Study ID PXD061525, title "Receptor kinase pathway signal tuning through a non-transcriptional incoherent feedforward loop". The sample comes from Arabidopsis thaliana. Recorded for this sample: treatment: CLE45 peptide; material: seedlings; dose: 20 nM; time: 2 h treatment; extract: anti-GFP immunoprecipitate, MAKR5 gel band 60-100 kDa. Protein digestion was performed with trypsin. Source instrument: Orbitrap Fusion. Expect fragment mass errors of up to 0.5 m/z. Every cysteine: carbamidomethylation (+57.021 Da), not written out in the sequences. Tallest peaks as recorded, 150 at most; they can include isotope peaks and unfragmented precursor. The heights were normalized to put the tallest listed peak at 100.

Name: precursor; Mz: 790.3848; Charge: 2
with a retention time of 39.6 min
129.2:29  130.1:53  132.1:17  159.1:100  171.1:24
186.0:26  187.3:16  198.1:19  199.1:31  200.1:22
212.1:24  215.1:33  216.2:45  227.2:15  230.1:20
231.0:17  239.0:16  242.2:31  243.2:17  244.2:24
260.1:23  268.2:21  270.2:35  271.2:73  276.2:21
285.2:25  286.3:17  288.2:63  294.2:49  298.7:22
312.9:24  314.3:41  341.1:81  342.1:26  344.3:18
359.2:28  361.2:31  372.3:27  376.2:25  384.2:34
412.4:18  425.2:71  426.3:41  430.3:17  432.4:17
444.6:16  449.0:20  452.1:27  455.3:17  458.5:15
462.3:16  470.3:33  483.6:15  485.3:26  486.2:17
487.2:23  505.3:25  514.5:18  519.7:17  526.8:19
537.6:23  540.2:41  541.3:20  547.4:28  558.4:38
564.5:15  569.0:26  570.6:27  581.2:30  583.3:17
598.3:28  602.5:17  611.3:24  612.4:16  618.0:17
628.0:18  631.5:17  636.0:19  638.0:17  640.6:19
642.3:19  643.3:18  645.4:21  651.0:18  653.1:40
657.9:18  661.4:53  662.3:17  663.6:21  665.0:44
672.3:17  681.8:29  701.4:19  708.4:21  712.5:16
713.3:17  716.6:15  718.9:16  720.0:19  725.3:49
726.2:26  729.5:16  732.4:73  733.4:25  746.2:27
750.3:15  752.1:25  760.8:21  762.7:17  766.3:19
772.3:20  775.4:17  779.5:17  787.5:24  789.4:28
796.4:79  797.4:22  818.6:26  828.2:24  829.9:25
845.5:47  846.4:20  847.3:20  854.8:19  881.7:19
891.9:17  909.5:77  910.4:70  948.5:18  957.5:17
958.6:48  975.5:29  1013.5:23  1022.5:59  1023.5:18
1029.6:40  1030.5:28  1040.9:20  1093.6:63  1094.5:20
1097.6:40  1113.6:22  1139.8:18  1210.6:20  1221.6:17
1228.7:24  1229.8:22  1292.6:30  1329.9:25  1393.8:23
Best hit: WTAQALLANADMM[+15.9949]K
Estimated probability: 90%
Lower-ranked matches: WTAQALLANADM[+15.9949]MK [5%]
Modifications: oxidation on M13 | Error: +1.0 ppm | Intensity explained: 25% | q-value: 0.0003 | Order not shown by the fragments: M13-K14
Peak assignments for the leading candidate: 260.1 is a_2, 270.2 is b_2-H2O, 276.2 is y_2-H2O, 288.2 is b_2, 294.2 is y_2, 341.1 is b_3-H2O, 359.2 is b_3, 425.2 is y_3, 455.3 is y_8++, 470.3 is b_4-NH3, 487.2 is b_4, 540.2 is y_4, 558.4 is b_5, 611.3 is y_5, 725.3 is y_6, 726.2 is y_6 iso1, 796.4 is y_7, 797.4 is y_7 iso1, 909.5 is y_8, 1022.5 is y_9, 1023.5 is y_9 iso1, 1093.6 is y_10, 1094.5 is y_10 iso1, 1221.6 is y_11, 1292.6 is y_12, 1393.8 is y_13